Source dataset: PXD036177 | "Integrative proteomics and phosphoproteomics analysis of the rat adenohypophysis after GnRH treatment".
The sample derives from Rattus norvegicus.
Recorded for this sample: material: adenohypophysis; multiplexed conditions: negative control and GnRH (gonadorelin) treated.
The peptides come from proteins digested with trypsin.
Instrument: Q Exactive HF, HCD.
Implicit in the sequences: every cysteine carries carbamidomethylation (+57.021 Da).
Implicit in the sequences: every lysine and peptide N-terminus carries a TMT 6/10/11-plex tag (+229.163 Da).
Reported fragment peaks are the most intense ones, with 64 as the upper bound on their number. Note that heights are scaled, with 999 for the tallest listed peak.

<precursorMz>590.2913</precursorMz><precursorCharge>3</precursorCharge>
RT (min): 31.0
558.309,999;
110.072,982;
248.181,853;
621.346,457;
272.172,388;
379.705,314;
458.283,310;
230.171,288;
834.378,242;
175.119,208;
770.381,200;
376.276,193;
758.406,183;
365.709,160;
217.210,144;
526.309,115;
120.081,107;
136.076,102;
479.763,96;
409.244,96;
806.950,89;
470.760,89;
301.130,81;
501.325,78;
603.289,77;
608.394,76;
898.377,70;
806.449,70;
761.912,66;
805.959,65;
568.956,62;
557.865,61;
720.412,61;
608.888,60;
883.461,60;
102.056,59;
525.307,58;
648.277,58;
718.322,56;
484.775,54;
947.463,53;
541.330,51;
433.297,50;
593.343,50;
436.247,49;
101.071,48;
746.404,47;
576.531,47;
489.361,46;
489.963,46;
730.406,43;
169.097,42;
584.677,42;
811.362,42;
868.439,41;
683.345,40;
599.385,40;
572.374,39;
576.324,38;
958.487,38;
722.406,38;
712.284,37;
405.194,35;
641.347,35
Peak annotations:
m/z 175.119: y1+
m/z 712.284: y5+
m/z 898.377: y7+
m/z 458.283: b2+
m/z 621.346: b3+
m/z 758.406: b4+
m/z 379.705: b4++
m/z 436.247: b5++
m/z 479.763: b6++
m/z 405.194: y3-CH4SO+
m/z 648.277: y5-CH4SO+
m/z 834.378: y7-CH4SO+
m/z 947.463: y8-CH4SO+
m/z 470.760: b6-H2O++
m/z 593.343: a3+
m/z 730.406: a4+
m/z 568.956: prec-CH4SO+++
m/z 101.071: Imm-Q
m/z 110.072: Imm-H
m/z 136.076: Imm-Y
m/z 230.171: cleaved tag
Suggested sequence: LDYHISVQDM(+15.99)M(+15.99)R - confident
Mods: oxidation on M10 and oxidation on M11
Chemical formula: C72[13C]4H122N19[15N]O24S2
Theoretical neutral mass: 1767.8487 Da
Error: +1.9 ppm
Intensity explained: 43%
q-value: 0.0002
From protein: ATP synthase peripheral stalk subunit b, mitochondrial (Atp5pb, P19511)
Location: 197-208
Protein's organism: Rattus norvegicus
Neutral mass: 1767.852 Da
Order taken from the database: L1-D2, Q8-M11